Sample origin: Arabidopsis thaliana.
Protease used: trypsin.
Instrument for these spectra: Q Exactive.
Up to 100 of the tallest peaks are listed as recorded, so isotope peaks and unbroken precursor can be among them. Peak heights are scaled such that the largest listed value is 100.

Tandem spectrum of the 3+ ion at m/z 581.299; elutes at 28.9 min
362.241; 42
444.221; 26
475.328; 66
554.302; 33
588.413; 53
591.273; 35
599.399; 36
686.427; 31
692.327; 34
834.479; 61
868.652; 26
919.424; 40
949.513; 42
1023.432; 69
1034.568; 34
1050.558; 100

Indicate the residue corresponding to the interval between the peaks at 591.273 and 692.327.
Between the peaks lies a gap of 101.054, matching threonine (T), for which the residue mass is 101.048.

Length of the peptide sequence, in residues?
15 residues.

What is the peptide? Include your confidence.
#1 KEADFTTDDMILSKK - 0.99

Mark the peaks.
m/z 362.241: y3
m/z 475.328: y4
m/z 588.413: y5
m/z 591.273: b5
m/z 692.327: b6
m/z 834.479: y7
m/z 949.513: y8
m/z 1023.432: b9
m/z 1050.558: y9